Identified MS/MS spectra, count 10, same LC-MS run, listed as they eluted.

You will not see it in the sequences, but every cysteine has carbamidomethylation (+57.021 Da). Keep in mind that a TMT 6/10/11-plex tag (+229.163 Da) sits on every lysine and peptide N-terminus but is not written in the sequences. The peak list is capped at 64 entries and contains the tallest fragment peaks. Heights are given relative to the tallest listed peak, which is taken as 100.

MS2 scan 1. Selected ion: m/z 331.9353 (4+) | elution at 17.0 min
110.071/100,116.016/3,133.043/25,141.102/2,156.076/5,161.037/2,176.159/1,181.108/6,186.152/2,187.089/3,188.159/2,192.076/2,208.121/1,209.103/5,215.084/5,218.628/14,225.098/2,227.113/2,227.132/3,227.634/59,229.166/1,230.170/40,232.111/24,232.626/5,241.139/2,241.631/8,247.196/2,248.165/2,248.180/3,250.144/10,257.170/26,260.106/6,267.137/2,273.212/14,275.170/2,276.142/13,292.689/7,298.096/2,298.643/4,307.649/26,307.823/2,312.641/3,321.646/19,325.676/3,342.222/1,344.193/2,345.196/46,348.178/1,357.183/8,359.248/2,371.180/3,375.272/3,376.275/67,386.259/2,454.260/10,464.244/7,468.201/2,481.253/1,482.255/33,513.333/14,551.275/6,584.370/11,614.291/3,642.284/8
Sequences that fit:
1) DHCVAHK | firm
Chemical formula: C51[13C]8H95N15[15N]2O15S; Protein's organism: Felis catus
Labelled peaks:
110.071/100 <imm. H>,116.016/3 <?>,133.043/25 <imm. C(cam)>,141.102/2 <?>,156.076/5 <?>,161.037/2 <?>,176.159/1 <?>,181.108/6 <int(AH-CO)>,186.152/2 <?>,187.089/3 <?>,188.159/2 <?>,192.076/2 <?>,208.121/1 <?>,209.103/5 <int(AH)>,215.084/5 <?>,218.628/14 <?>,225.098/2 <?>,227.113/2 <?>,227.132/3 <?>,227.634/59 <?>,229.166/1 <?>,230.170/40 <intact tag>,232.111/24 <int(CV-CO)>,232.626/5 <b2-H2O++>,241.139/2 <?>,241.631/8 <b2++>,247.196/2 <?>,248.165/2 <?>,248.180/3 <?>,250.144/10 <?>,257.170/26 <y2++>,260.106/6 <int(CV)>,267.137/2 <?>,273.212/14 <?>,275.170/2 <?>,276.142/13 <?>,292.689/7 <y3++>,298.096/2 <int(HC)>,298.643/4 <?>,307.649/26 <?>,307.823/2 <?>,312.641/3 <b3-H2O++>,321.646/19 <b3++>,325.676/3 <?>,342.222/1 <y4++>,344.193/2 <?>,345.196/46 <b1+>,348.178/1 <?>,357.183/8 <?>,359.248/2 <y1-NH3+>,371.180/3 <b4++>,375.272/3 <?>,376.275/67 <y1+>,386.259/2 <?>,454.260/10 <a2+>,464.244/7 <b2-H2O+>,468.201/2 <int(HCVA)>,481.253/1 <?>,482.255/33 <b2+>,513.333/14 <y2+>,551.275/6 <?>,584.370/11 <y3+>,614.291/3 <a3+>,642.284/8 <b3+>

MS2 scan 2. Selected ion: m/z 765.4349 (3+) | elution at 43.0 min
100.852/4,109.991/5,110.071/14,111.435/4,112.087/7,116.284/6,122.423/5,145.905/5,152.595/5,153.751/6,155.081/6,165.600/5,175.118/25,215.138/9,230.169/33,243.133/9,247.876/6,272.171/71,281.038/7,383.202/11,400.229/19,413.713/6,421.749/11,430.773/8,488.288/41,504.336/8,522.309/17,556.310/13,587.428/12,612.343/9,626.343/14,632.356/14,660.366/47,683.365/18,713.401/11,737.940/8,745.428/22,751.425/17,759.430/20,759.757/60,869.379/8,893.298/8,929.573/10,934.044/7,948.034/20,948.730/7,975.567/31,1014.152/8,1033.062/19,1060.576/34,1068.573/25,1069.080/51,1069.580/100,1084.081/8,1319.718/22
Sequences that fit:
1) KICDFENATKPQR | firm
Chemical formula: C92[13C]12H171N24[15N]3O28S; Protein's organism: Felis catus
Labelled peaks:
100.852/4 <?>,109.991/5 <?>,110.071/14 <?>,111.435/4 <?>,112.087/7 <imm. R-NH3>,116.284/6 <?>,122.423/5 <?>,145.905/5 <?>,152.595/5 <?>,153.751/6 <?>,155.081/6 <?>,165.600/5 <?>,175.118/25 <y1+>,215.138/9 <?>,230.169/33 <intact tag>,243.133/9 <?>,247.876/6 <?>,272.171/71 <?>,281.038/7 <?>,383.202/11 <y3-NH3+>,400.229/19 <y3+>,413.713/6 <?>,421.749/11 <?>,430.773/8 <b3++>,488.288/41 <b4++>,504.336/8 <?>,522.309/17 <y7++>,556.310/13 <?>,587.428/12 <b1+>,612.343/9 <?>,626.343/14 <b6++>,632.356/14 <?>,660.366/47 <y9++>,683.365/18 <b7++>,713.401/11 <?>,737.940/8 <?>,745.428/22 <?>,751.425/17 <?>,759.430/20 <prec-H2O+++>,759.757/60 <prec-NH3+++>,869.379/8 <?>,893.298/8 <?>,929.573/10 <y6+>,934.044/7 <?>,948.034/20 <b10++>,948.730/7 <?>,975.567/31 <b4+>,1014.152/8 <?>,1033.062/19 <?>,1060.576/34 <?>,1068.573/25 <?>,1069.080/51 <?>,1069.580/100 <?>,1084.081/8 <?>,1319.718/22 <y9+>

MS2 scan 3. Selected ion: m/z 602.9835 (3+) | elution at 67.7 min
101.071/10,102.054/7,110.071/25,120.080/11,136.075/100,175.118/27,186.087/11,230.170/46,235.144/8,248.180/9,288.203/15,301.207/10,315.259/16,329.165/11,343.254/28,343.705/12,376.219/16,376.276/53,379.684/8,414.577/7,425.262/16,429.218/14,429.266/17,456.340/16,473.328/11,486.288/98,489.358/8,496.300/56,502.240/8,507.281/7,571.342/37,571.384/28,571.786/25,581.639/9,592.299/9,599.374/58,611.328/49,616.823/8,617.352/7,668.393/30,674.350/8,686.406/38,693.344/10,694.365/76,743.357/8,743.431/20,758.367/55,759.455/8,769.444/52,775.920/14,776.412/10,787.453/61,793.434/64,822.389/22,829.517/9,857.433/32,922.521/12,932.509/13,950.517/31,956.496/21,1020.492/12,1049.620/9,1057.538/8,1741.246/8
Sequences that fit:
1) AQGLSTYVM[+15.9949]DAHIR | firm
Chemical formula: C75[13C]4H128N21[15N]O24S; Protein's organism: Felis catus
Labelled peaks:
101.071/10 <imm. Q>,102.054/7 <?>,110.071/25 <imm. H>,120.080/11 <?>,136.075/100 <imm. Y>,175.118/27 <y1+>,186.087/11 <int(QG)>,230.170/46 <intact tag>,235.144/8 <?>,248.180/9 <?>,288.203/15 <y2+>,301.207/10 <b1+>,315.259/16 <?>,329.165/11 <?>,343.254/28 <?>,343.705/12 <?>,376.219/16 <?>,376.276/53 <?>,379.684/8 <y6++>,414.577/7 <?>,425.262/16 <y3+>,429.218/14 <y7++>,429.266/17 <b2+>,456.340/16 <?>,473.328/11 <?>,486.288/98 <b3+>,489.358/8 <?>,496.300/56 <y4+>,502.240/8 <y8-NH3++>,507.281/7 <?>,571.342/37 <?>,571.384/28 <?>,571.786/25 <?>,581.639/9 <?>,592.299/9 <?>,599.374/58 <b4+>,611.328/49 <y5+>,616.823/8 <?>,617.352/7 <?>,668.393/30 <b5-H2O+>,674.350/8 <?>,686.406/38 <b5+>,693.344/10 <?>,694.365/76 <y6-CH4SO+>,743.357/8 <?>,743.431/20 <?>,758.367/55 <y6+>,759.455/8 <a6+>,769.444/52 <b6-H2O+>,775.920/14 <?>,776.412/10 <?>,787.453/61 <b6+>,793.434/64 <y7-CH4SO+>,822.389/22 <?>,829.517/9 <?>,857.433/32 <y7+>,922.521/12 <a7+>,932.509/13 <b7-H2O+>,950.517/31 <b7+>,956.496/21 <y8-CH4SO+>,1020.492/12 <y8+>,1049.620/9 <?>,1057.538/8 <y9-CH4SO+>,1741.246/8 <?>

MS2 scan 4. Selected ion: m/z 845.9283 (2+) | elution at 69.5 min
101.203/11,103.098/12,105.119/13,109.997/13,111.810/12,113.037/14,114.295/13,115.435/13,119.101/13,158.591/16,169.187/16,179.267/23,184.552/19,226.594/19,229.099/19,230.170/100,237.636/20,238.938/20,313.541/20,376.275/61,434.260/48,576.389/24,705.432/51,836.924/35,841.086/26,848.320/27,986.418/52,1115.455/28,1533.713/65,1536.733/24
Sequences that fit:
1) GFYCNDESIK | good
Chemical formula: C69[13C]8H117N15[15N]2O23S; Protein's organism: Felis catus
Labelled peaks:
101.203/11 <?>,103.098/12 <?>,105.119/13 <?>,109.997/13 <?>,111.810/12 <?>,113.037/14 <?>,114.295/13 <?>,115.435/13 <?>,119.101/13 <?>,158.591/16 <?>,169.187/16 <?>,179.267/23 <?>,184.552/19 <?>,226.594/19 <?>,229.099/19 <?>,230.170/100 <intact tag>,237.636/20 <?>,238.938/20 <?>,313.541/20 <?>,376.275/61 <y1+>,434.260/48 <b2+>,576.389/24 <y3+>,705.432/51 <y4+>,836.924/35 <prec-H2O++>,841.086/26 <?>,848.320/27 <?>,986.418/52 <b6+>,1115.455/28 <b7+>,1533.713/65 <?>,1536.733/24 <?>

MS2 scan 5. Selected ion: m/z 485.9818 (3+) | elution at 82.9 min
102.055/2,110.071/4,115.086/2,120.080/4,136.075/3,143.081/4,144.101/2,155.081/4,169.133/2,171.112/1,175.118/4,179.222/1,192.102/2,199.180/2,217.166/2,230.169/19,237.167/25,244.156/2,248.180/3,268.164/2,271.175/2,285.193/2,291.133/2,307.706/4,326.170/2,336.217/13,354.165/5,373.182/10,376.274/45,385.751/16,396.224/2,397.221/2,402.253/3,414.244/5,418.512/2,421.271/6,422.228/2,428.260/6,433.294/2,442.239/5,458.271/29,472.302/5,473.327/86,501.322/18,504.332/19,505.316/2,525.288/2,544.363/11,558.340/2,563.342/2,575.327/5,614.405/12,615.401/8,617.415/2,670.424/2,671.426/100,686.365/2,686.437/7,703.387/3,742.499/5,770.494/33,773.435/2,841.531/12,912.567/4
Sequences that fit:
1) ATVLGVAAAPK | firm
Chemical formula: C61[13C]8H120N14[15N]2O17; Protein's organism: Felis catus
Labelled peaks:
102.055/2 <?>,110.071/4 <?>,115.086/2 <int(AA-CO)>,120.080/4 <?>,136.075/3 <?>,143.081/4 <int(AA)>,144.101/2 <?>,155.081/4 <?>,169.133/2 <?>,171.112/1 <int(LG)>,175.118/4 <?>,179.222/1 <?>,192.102/2 <?>,199.180/2 <?>,217.166/2 <?>,230.169/19 <intact tag>,237.167/25 <y2++>,244.156/2 <?>,248.180/3 <?>,268.164/2 <?>,271.175/2 <?>,285.193/2 <?>,291.133/2 <?>,307.706/4 <?>,326.170/2 <?>,336.217/13 <?>,354.165/5 <?>,373.182/10 <?>,376.274/45 <y1+>,385.751/16 <?>,396.224/2 <?>,397.221/2 <?>,402.253/3 <b2+>,414.244/5 <?>,418.512/2 <?>,421.271/6 <?>,422.228/2 <?>,428.260/6 <?>,433.294/2 <?>,442.239/5 <?>,458.271/29 <?>,472.302/5 <?>,473.327/86 <y2+>,501.322/18 <b3+>,504.332/19 <?>,505.316/2 <?>,525.288/2 <?>,544.363/11 <y3+>,558.340/2 <?>,563.342/2 <?>,575.327/5 <?>,614.405/12 <b4+>,615.401/8 <y4+>,617.415/2 <?>,670.424/2 <?>,671.426/100 <b5+>,686.365/2 <?>,686.437/7 <y5+>,703.387/3 <?>,742.499/5 <a6+>,770.494/33 <b6+>,773.435/2 <?>,841.531/12 <b7+>,912.567/4 <b8+>

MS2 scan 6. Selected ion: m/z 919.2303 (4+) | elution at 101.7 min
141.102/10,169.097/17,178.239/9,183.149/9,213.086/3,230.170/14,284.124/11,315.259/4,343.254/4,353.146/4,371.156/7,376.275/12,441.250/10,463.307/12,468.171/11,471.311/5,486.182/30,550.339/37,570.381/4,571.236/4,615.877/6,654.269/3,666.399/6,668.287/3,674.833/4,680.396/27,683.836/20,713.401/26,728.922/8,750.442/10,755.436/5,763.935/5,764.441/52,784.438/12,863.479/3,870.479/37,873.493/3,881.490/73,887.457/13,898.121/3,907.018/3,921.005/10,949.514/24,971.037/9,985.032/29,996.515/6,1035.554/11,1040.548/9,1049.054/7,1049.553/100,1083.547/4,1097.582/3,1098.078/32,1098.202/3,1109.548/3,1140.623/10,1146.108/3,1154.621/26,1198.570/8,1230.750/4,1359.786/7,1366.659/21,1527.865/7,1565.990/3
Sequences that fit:
1) IQVSSEKEPAPDTGAEPIPADSDPAYSSK | firm
Chemical formula: C152[13C]12H260N35[15N]3O56; Protein's organism: Felis catus
Labelled peaks:
141.102/10 <int(PA-CO)>,169.097/17 <int(PA)>,178.239/9 <?>,183.149/9 <?>,213.086/3 <int(PD)>,230.170/14 <intact tag>,284.124/11 <int(APD)>,315.259/4 <a1+>,343.254/4 <b1+>,353.146/4 <?>,371.156/7 <int(PDTG)>,376.275/12 <y1+>,441.250/10 <y6++>,463.307/12 <y2+>,468.171/11 <?>,471.311/5 <b2+>,486.182/30 <int(PADSD)>,550.339/37 <y3+>,570.381/4 <b3+>,571.236/4 <int(PDTGAE)>,615.877/6 <b7++>,654.269/3 <?>,666.399/6 <?>,668.287/3 <?>,674.833/4 <y11-H2O++>,680.396/27 <b8++>,683.836/20 <y11++>,713.401/26 <y4+>,728.922/8 <b9++>,750.442/10 <?>,755.436/5 <b10-H2O++>,763.935/5 <?>,764.441/52 <b10++>,784.438/12 <y5+>,863.479/3 <y6-H2O+>,870.479/37 <b12++>,873.493/3 <b6+>,881.490/73 <y6+>,887.457/13 <?>,898.121/3 <?>,907.018/3 <?>,921.005/10 <b13++>,949.514/24 <b14++>,971.037/9 <?>,985.032/29 <b15++>,996.515/6 <y7+>,1035.554/11 <?>,1040.548/9 <b16-H2O++>,1049.054/7 <?>,1049.553/100 <b16++>,1083.547/4 <y8+>,1097.582/3 <?>,1098.078/32 <b17++>,1098.202/3 <?>,1109.548/3 <?>,1140.623/10 <?>,1146.108/3 <b18-NH3++>,1154.621/26 <b18++>,1198.570/8 <y9+>,1230.750/4 <b7+>,1359.786/7 <b8+>,1366.659/21 <y11+>,1527.865/7 <b10+>,1565.990/3 <?>

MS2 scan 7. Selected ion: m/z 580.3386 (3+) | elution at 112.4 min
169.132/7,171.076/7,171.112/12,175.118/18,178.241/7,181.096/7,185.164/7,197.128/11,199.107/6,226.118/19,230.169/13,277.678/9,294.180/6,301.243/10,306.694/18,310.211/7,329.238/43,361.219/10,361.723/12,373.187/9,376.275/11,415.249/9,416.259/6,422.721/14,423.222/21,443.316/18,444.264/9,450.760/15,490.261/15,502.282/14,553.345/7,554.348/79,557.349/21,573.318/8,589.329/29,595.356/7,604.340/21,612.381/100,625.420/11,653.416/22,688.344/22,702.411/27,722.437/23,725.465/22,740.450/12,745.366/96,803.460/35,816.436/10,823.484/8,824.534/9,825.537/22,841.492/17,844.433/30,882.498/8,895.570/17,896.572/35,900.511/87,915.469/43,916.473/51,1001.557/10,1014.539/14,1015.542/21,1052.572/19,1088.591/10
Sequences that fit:
1) GQSADGVAVIPVLQR | firm
Chemical formula: C73[13C]4H132N21[15N]O23; Protein's organism: Felis catus
Labelled peaks:
169.132/7 <?>,171.076/7 <?>,171.112/12 <?>,175.118/18 <y1+>,178.241/7 <?>,181.096/7 <?>,185.164/7 <?>,197.128/11 <?>,199.107/6 <?>,226.118/19 <?>,230.169/13 <intact tag>,277.678/9 <?>,294.180/6 <?>,301.243/10 <?>,306.694/18 <y5++>,310.211/7 <int(VIP)>,329.238/43 <?>,361.219/10 <?>,361.723/12 <?>,373.187/9 <?>,376.275/11 <?>,415.249/9 <b2+>,416.259/6 <y3+>,422.721/14 <?>,423.222/21 <?>,443.316/18 <?>,444.264/9 <?>,450.760/15 <?>,490.261/15 <?>,502.282/14 <b3+>,553.345/7 <?>,554.348/79 <?>,557.349/21 <?>,573.318/8 <b4+>,589.329/29 <?>,595.356/7 <y5-NH3+>,604.340/21 <?>,612.381/100 <y5+>,625.420/11 <?>,653.416/22 <?>,688.344/22 <b5+>,702.411/27 <?>,722.437/23 <?>,725.465/22 <y6+>,740.450/12 <?>,745.366/96 <b6+>,803.460/35 <?>,816.436/10 <a7+>,823.484/8 <?>,824.534/9 <y7+>,825.537/22 <?>,841.492/17 <?>,844.433/30 <b7+>,882.498/8 <?>,895.570/17 <y8+>,896.572/35 <?>,900.511/87 <?>,915.469/43 <b8+>,916.473/51 <?>,1001.557/10 <?>,1014.539/14 <b9+>,1015.542/21 <?>,1052.572/19 <?>,1088.591/10 <?>

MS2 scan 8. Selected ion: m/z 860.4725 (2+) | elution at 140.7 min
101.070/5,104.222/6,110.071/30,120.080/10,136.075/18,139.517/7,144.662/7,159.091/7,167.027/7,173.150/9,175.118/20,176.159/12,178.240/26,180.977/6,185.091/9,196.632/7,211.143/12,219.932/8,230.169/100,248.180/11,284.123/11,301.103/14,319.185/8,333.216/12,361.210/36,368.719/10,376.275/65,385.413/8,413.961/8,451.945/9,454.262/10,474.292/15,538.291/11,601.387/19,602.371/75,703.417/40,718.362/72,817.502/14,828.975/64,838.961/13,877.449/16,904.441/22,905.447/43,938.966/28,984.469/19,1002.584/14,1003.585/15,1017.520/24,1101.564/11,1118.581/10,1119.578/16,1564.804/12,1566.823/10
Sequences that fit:
1) MLEDWITPEK | firm
Chemical formula: C73[13C]8H128N14[15N]2O22S; Protein's organism: Felis catus
Labelled peaks:
101.070/5 <?>,104.222/6 <?>,110.071/30 <?>,120.080/10 <?>,136.075/18 <?>,139.517/7 <?>,144.662/7 <?>,159.091/7 <imm. W>,167.027/7 <?>,173.150/9 <?>,175.118/20 <?>,176.159/12 <?>,178.240/26 <?>,180.977/6 <?>,185.091/9 <?>,196.632/7 <?>,211.143/12 <?>,219.932/8 <?>,230.169/100 <intact tag>,248.180/11 <?>,284.123/11 <?>,301.103/14 <?>,319.185/8 <?>,333.216/12 <a1+>,361.210/36 <b1+>,368.719/10 <?>,376.275/65 <y1+>,385.413/8 <?>,413.961/8 <?>,451.945/9 <?>,454.262/10 <?>,474.292/15 <b2+>,538.291/11 <?>,601.387/19 <?>,602.371/75 <y3+>,703.417/40 <y4+>,718.362/72 <b4+>,817.502/14 <?>,828.975/64 <?>,838.961/13 <?>,877.449/16 <?>,904.441/22 <b5+>,905.447/43 <?>,938.966/28 <?>,984.469/19 <?>,1002.584/14 <y6+>,1003.585/15 <y6+ M+1>,1017.520/24 <b6+>,1101.564/11 <?>,1118.581/10 <b7+>,1119.578/16 <?>,1564.804/12 <?>,1566.823/10 <?>

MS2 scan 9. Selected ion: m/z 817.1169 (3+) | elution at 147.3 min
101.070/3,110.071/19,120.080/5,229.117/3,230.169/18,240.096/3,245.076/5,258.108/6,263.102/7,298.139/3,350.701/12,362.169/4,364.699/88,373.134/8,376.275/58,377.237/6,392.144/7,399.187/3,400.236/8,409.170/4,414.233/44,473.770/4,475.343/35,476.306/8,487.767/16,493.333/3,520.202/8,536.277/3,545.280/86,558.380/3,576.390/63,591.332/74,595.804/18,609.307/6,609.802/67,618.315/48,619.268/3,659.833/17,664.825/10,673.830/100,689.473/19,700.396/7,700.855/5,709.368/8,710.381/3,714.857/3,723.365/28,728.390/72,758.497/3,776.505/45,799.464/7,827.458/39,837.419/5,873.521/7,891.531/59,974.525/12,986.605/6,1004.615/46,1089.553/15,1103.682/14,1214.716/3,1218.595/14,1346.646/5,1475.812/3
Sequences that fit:
1) FVDHVFDEQVIDSLTVK | firm
Chemical formula: C107[13C]8H179N23[15N]2O33; Protein's organism: Felis catus
Labelled peaks:
101.070/3 <imm. Q>,110.071/19 <imm. H>,120.080/5 <imm. F>,229.117/3 <int(ID)>,230.169/18 <intact tag>,240.096/3 <int(EQ-H2O)>,245.076/5 <int(DE)>,258.108/6 <int(EQ)>,263.102/7 <int(FD)>,298.139/3 <?>,350.701/12 <?>,362.169/4 <int(VFD)>,364.699/88 <b4++>,373.134/8 <int(DEQ)>,376.275/58 <y1+>,377.237/6 <b1+>,392.144/7 <int(FDE)>,399.187/3 <?>,400.236/8 <?>,409.170/4 <?>,414.233/44 <b5++>,473.770/4 <?>,475.343/35 <y2+>,476.306/8 <b2+>,487.767/16 <b6++>,493.333/3 <?>,520.202/8 <int(FDEQ)>,536.277/3 <b7-H2O++>,545.280/86 <b7++>,558.380/3 <y3-H2O+>,576.390/63 <y3+>,591.332/74 <b3+>,595.804/18 <?>,609.307/6 <?>,609.802/67 <b8++>,618.315/48 <?>,619.268/3 <?>,659.833/17 <?>,664.825/10 <b9-H2O++>,673.830/100 <b9++>,689.473/19 <y4+>,700.396/7 <a4+>,700.855/5 <?>,709.368/8 <?>,710.381/3 <b4-H2O+>,714.857/3 <b10-NH3++>,723.365/28 <b10++>,728.390/72 <b4+>,758.497/3 <y5-H2O+>,776.505/45 <y5+>,799.464/7 <a5+>,827.458/39 <b5+>,837.419/5 <b12++>,873.521/7 <y6-H2O+>,891.531/59 <y6+>,974.525/12 <b6+>,986.605/6 <y7-H2O+>,1004.615/46 <y7+>,1089.553/15 <b7+>,1103.682/14 <y8+>,1214.716/3 <y9-NH3+>,1218.595/14 <b8+>,1346.646/5 <b9+>,1475.812/3 <y11+>

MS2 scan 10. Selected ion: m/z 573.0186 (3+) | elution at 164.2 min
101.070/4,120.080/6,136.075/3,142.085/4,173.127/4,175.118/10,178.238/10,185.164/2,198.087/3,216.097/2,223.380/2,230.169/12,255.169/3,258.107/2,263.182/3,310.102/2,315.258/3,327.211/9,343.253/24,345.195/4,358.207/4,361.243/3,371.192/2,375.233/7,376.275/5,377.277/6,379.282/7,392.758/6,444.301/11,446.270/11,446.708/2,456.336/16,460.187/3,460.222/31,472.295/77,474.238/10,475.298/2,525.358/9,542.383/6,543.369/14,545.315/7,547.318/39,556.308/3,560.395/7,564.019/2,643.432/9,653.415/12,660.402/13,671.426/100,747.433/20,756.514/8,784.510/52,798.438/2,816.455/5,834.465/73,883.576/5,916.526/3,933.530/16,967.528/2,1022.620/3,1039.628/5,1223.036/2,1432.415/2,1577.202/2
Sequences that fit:
1) LISQIVSSITASLR | firm
Chemical formula: C73[13C]4H138N19[15N]O23
Labelled peaks:
101.070/4 <imm. Q>,120.080/6 <?>,136.075/3 <?>,142.085/4 <?>,173.127/4 <?>,175.118/10 <y1+>,178.238/10 <?>,185.164/2 <?>,198.087/3 <int(SQ-H2O)>,216.097/2 <int(SQ)>,223.380/2 <?>,230.169/12 <intact tag>,255.169/3 <?>,258.107/2 <?>,263.182/3 <?>,310.102/2 <?>,315.258/3 <a1+>,327.211/9 <?>,343.253/24 <b1+>,345.195/4 <?>,358.207/4 <y3-NH3+>,361.243/3 <?>,371.192/2 <?>,375.233/7 <y3+>,376.275/5 <?>,377.277/6 <?>,379.282/7 <?>,392.758/6 <?>,444.301/11 <?>,446.270/11 <y4+>,446.708/2 <?>,456.336/16 <b2+>,460.187/3 <?>,460.222/31 <?>,472.295/77 <?>,474.238/10 <?>,475.298/2 <?>,525.358/9 <b3-H2O+>,542.383/6 <?>,543.369/14 <b3+>,545.315/7 <?>,547.318/39 <y5+>,556.308/3 <?>,560.395/7 <?>,564.019/2 <?>,643.432/9 <a4+>,653.415/12 <b4-H2O+>,660.402/13 <y6+>,671.426/100 <b4+>,747.433/20 <y7+>,756.514/8 <a5+>,784.510/52 <b5+>,798.438/2 <?>,816.455/5 <y8-H2O+>,834.465/73 <y8+>,883.576/5 <b6+>,916.526/3 <?>,933.530/16 <y9+>,967.528/2 <?>,1022.620/3 <?>,1039.628/5 <b8-H2O+>,1223.036/2 <?>,1432.415/2 <?>,1577.202/2 <?>

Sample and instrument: The sample material stems from Felis catus. Sample details: material: kidney cortex. The peptides result from digestion with trypsin. What were the spectra measured on? Orbitrap Fusion Lumos.